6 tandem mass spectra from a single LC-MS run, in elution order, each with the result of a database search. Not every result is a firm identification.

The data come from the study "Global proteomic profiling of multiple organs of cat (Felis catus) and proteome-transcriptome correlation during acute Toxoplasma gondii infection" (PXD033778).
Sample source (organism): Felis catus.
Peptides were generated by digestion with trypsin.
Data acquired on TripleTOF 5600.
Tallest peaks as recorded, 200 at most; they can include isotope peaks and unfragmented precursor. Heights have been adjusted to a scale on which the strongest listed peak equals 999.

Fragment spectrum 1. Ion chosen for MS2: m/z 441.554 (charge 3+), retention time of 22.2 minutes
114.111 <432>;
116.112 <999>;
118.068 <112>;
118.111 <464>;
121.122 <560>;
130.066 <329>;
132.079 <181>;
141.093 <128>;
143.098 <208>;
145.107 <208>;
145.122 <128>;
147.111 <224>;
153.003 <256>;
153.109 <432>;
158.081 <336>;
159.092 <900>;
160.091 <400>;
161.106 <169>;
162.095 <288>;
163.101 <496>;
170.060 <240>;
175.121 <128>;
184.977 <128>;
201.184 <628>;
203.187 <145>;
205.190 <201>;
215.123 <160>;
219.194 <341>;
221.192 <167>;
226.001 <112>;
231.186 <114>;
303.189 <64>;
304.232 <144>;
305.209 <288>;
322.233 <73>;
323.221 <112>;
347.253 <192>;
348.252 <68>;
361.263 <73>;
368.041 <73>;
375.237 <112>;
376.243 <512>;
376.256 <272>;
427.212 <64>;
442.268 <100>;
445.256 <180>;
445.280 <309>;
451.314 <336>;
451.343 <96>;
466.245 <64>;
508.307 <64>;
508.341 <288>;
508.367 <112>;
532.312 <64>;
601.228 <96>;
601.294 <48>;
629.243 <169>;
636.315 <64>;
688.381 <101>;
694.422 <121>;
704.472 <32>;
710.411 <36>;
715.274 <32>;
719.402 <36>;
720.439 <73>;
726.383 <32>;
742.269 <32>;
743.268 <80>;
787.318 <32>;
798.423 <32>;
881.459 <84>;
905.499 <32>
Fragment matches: -
Candidate peptides: none found

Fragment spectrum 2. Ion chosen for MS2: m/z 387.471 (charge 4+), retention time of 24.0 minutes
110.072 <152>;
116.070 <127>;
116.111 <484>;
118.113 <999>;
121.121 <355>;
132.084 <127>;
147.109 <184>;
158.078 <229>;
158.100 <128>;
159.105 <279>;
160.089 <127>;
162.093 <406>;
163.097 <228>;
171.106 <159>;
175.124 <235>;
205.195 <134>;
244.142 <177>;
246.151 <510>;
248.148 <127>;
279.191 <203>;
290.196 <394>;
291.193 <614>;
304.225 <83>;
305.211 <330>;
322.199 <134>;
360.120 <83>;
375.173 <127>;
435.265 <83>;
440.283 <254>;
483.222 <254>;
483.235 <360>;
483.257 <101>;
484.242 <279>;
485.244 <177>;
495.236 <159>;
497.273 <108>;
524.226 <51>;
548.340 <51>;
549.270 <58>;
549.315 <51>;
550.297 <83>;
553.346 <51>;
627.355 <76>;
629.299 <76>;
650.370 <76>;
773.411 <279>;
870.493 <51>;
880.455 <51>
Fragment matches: -
Candidate peptides: not identified

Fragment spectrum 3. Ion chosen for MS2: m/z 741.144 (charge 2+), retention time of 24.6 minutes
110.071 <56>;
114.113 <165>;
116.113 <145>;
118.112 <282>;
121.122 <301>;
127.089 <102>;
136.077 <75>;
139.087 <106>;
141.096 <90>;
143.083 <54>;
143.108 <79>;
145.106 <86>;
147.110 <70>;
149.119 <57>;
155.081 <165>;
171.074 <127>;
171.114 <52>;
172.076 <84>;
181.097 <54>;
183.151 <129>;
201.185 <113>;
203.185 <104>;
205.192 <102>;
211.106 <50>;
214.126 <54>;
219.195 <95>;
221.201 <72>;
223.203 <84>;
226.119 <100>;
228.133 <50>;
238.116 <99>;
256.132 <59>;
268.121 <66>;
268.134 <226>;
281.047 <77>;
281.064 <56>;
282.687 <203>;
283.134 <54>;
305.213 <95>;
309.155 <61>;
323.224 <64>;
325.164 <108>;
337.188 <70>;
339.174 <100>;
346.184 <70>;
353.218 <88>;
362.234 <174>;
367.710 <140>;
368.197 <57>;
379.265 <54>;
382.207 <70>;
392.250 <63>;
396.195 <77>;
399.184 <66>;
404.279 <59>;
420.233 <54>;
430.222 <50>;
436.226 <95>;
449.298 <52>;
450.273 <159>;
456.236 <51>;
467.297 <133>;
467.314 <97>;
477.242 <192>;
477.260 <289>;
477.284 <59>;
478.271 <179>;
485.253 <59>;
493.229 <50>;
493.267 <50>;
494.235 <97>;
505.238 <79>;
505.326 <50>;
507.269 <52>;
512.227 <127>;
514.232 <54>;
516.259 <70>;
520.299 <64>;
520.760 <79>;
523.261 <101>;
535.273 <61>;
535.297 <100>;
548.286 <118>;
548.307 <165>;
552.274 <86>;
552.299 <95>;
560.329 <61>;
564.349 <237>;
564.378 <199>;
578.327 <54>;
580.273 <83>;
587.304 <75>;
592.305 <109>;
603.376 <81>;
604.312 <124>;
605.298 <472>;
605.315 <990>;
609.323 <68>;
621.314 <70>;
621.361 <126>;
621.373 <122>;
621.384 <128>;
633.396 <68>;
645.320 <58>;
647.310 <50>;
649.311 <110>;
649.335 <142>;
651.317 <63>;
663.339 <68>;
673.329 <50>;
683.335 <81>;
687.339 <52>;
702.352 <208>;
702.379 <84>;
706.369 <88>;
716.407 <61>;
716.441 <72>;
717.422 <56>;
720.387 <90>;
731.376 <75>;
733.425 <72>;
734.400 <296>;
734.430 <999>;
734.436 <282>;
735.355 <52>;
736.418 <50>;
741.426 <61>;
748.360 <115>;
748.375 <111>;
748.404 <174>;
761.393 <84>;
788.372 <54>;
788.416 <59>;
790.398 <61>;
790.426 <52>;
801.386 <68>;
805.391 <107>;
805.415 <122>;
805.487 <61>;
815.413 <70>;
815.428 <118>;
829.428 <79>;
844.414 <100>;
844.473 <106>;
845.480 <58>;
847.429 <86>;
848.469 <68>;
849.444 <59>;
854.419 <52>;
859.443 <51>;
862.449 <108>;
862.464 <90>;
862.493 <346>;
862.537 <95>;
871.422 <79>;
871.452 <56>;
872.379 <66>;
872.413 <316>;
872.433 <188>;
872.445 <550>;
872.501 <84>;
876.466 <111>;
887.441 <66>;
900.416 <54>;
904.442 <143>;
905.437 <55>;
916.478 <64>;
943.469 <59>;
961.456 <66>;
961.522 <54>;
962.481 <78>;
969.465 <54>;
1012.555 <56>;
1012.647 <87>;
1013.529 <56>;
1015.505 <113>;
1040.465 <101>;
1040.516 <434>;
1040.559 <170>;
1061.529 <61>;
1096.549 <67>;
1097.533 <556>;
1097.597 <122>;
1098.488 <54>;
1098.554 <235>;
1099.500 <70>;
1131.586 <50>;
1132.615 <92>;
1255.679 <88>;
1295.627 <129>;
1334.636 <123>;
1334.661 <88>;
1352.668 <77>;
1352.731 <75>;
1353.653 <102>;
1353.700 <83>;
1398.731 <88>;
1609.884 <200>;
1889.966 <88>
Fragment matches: -
Candidate peptides: no reliable match

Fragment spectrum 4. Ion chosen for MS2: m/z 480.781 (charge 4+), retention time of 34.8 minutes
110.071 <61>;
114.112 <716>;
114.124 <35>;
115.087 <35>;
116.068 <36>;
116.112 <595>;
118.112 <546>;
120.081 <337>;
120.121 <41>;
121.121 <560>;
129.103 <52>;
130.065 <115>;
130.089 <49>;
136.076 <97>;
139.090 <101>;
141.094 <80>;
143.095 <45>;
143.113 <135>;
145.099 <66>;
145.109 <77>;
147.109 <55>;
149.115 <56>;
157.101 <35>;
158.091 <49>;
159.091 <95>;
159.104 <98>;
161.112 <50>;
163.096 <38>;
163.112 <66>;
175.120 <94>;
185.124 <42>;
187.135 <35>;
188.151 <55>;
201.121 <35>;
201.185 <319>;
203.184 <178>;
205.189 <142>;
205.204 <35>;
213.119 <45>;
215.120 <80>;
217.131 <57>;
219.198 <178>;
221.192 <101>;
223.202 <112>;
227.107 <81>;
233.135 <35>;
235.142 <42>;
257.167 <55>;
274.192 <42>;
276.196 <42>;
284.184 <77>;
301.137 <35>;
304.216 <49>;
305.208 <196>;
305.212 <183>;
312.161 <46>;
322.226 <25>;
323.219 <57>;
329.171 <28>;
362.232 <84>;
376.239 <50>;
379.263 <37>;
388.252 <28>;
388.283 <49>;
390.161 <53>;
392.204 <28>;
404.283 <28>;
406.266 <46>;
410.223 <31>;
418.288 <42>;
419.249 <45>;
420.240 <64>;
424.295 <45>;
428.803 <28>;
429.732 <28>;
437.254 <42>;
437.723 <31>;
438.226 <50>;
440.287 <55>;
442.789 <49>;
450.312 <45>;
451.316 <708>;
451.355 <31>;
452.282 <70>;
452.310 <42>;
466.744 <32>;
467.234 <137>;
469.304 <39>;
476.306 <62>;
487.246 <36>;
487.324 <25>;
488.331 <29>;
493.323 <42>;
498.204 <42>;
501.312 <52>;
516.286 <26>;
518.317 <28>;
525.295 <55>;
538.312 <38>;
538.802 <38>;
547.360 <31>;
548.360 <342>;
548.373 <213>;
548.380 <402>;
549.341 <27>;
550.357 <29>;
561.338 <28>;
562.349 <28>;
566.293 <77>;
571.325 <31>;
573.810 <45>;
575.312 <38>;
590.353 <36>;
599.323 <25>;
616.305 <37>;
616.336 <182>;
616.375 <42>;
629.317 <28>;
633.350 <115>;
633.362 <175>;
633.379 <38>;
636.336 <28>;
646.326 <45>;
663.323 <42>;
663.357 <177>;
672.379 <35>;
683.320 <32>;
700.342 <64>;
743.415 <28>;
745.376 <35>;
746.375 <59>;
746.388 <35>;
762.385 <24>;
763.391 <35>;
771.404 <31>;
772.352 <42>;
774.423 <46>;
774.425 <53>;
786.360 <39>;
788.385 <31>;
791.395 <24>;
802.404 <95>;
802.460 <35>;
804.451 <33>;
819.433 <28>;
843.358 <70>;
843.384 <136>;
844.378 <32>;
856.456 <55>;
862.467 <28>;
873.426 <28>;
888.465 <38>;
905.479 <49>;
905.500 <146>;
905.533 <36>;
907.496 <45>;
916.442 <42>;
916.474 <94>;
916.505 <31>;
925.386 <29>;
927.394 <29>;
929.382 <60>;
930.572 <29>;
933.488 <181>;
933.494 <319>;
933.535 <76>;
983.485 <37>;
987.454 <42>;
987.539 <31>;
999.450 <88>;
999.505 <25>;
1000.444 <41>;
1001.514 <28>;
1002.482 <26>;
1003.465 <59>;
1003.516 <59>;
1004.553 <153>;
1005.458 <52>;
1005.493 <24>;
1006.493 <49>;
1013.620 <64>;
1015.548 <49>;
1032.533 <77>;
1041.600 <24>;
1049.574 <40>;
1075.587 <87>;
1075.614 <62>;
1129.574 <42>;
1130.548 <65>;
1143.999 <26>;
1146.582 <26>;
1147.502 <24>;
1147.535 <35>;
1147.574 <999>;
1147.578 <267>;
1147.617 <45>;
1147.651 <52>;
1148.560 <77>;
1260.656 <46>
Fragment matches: y1 +R (175.12) | y2 +V (274.19) | y3 +Y (437.25) | y4 +E (566.29) | y5 +P (663.36) | b1 +(+304.21)-F (452.28) | b2^2 +K(+304.21) (442.79) | b3 +E (1013.62) | y1-NH3 (158.09) | y5-NH3 (646.33) | a1 (424.30) | imm Y (136.08) | whole tag (305.21) | reporter (114.11) | reporter (116.11) | reporter (118.11) | reporter (120.12) | reporter (121.12)
Candidate peptides:
1) (+304.21)-FK(+304.21)EPFPEYVR - very weak, 30%
2) other - moderate, 70%

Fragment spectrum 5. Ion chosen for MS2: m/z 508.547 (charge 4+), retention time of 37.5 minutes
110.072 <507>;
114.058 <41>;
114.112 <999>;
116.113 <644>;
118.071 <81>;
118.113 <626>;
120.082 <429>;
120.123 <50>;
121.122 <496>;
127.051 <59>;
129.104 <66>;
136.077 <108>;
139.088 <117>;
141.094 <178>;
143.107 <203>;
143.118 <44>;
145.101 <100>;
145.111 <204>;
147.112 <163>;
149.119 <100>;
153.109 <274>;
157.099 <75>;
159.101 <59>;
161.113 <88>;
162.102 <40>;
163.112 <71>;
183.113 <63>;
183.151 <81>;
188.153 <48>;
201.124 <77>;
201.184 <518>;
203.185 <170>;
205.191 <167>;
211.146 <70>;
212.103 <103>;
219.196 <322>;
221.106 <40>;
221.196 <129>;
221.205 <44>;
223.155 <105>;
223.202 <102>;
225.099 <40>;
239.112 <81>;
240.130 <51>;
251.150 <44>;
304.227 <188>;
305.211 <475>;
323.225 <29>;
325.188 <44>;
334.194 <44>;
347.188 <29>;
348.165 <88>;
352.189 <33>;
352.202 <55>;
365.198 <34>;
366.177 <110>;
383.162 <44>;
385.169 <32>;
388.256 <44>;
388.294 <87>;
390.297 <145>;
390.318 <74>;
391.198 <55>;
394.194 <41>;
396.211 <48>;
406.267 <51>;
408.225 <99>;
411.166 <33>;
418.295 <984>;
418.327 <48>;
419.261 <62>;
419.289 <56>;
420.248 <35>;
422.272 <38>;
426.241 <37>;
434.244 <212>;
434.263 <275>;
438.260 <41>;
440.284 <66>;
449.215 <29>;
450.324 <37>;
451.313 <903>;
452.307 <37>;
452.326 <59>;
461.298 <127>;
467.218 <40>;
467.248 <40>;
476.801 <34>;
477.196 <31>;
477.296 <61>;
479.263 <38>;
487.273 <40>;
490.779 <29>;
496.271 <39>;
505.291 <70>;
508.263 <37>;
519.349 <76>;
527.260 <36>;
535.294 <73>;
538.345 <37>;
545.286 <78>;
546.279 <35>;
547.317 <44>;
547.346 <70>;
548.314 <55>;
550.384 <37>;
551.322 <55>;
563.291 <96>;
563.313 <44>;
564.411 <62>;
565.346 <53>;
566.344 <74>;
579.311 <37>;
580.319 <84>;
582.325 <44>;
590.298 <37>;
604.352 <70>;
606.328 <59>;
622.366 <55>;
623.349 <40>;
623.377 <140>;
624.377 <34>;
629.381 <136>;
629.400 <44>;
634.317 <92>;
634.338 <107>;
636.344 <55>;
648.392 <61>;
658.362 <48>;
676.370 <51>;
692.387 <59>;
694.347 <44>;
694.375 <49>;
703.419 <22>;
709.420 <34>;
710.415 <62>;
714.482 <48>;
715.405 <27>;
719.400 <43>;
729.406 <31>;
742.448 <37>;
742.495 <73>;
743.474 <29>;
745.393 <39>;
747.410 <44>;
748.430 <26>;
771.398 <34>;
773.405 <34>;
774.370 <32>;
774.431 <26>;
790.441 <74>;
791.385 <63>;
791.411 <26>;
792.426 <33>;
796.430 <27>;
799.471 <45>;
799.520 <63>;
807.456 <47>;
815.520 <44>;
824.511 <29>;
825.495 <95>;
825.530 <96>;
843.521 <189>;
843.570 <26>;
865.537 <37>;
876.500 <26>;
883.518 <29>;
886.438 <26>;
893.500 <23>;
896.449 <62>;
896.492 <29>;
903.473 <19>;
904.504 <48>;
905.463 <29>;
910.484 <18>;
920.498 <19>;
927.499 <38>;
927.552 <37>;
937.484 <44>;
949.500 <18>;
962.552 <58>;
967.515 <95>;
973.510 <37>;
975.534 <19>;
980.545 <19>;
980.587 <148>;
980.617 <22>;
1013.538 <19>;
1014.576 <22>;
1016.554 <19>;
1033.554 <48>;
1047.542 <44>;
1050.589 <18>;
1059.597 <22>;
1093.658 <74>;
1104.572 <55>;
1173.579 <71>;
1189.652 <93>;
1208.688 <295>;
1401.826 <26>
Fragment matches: -
Candidate peptides: no reliable match

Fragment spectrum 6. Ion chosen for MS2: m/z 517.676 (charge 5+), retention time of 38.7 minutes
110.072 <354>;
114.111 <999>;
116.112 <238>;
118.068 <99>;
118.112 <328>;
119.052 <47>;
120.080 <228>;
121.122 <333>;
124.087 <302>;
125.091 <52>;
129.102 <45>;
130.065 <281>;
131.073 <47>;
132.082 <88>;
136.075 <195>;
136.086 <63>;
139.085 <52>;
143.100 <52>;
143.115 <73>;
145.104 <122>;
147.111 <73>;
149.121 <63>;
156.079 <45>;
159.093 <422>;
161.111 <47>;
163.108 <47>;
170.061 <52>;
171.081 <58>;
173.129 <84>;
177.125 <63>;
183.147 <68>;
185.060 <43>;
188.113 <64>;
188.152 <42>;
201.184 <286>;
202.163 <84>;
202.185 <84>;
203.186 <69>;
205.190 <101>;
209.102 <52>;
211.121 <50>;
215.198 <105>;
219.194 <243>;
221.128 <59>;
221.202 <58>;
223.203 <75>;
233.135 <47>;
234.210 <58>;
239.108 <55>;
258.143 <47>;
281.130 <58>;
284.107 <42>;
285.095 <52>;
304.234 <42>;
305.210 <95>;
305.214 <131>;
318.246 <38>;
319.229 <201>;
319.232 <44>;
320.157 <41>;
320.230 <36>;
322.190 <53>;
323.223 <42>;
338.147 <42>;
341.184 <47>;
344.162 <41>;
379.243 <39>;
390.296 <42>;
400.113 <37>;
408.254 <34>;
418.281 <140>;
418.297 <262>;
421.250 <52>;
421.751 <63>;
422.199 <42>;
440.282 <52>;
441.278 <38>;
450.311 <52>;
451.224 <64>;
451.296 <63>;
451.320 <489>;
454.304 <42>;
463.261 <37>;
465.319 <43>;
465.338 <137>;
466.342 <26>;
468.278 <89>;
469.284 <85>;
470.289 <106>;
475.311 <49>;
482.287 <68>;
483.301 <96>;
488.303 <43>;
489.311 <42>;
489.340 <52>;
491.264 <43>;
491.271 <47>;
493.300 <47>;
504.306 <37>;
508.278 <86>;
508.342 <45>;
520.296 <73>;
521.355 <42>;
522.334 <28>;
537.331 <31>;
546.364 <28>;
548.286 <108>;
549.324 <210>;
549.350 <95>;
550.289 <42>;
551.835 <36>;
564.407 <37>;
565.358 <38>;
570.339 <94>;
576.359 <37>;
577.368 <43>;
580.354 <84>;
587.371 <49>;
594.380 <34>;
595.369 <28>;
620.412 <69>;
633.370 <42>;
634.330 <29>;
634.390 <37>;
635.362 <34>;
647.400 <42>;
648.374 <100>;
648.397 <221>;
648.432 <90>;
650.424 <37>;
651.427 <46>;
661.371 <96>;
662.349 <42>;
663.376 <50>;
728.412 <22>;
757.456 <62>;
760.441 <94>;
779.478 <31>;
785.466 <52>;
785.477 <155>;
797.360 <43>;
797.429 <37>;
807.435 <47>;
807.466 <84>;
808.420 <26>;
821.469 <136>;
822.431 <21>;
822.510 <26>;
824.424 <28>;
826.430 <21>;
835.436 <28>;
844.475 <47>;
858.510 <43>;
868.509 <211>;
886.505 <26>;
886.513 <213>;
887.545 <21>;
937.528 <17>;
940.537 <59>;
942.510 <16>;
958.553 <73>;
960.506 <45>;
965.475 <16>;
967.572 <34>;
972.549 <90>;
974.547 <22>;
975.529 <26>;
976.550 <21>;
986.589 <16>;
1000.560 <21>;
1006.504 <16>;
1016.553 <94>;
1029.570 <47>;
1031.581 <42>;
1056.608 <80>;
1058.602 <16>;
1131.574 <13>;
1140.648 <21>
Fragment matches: -
Candidate peptides: unassigned